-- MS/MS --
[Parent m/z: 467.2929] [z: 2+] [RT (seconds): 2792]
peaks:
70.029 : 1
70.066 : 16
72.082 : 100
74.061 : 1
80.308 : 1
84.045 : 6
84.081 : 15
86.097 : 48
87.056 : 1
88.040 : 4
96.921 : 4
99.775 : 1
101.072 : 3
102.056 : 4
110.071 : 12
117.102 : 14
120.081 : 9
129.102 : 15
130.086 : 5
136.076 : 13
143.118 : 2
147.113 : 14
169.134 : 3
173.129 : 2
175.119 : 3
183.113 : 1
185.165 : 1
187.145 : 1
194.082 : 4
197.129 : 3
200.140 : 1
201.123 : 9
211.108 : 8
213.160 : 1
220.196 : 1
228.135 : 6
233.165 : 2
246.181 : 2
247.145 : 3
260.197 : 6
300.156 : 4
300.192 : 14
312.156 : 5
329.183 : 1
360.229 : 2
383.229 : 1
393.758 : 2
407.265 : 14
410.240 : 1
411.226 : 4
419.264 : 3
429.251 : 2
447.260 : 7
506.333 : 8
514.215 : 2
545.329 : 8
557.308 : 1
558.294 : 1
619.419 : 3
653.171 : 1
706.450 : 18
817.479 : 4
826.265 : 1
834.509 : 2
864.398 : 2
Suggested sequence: VQSIVFIK
ID confidence: near certain, 99%
Molecular formula: C45H76N10O11
Calculated mass: 932.5695 Da
Error: +1.9 ppm
Bond coverage: 7 of 7
Observed mass: 932.571 Da
Order taken from the database: none
Fragment annotation: 72.08 = imm(V), 84.05 = imm(Q-NH3), 84.08 = imm(K-NH3), 86.10 = imm(L/I), 101.07 = imm(Q), 120.08 = imm(F), 129.10 = y1-H2O, 130.09 = y1-NH3, 147.11 = y1, 173.13 = internal SI-CO, 183.11 = internal SI-H2O, 185.17 = internal IV-CO, 200.14 = a2, 201.12 = internal SI, 211.11 = b2-NH3, 213.16 = internal IV, 228.14 = b2, 247.15 = internal VF, 260.20 = y2, 300.19 = internal SIV, 329.18 = internal QSI, 360.23 = internal IVF, 407.27 = y3, 410.24 = b4-H2O, 411.23 = b4-NH3, 447.26 = internal SIVF, 506.33 = y4, 619.42 = y5, 706.45 = y6, 817.48 = y7-NH3, 834.51 = y7

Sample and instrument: The material is from Schistosoma mansoni. The sample: material: esophageal fragment; time: adult, 45 days after mouse infection. The proteins were cleaved with trypsin.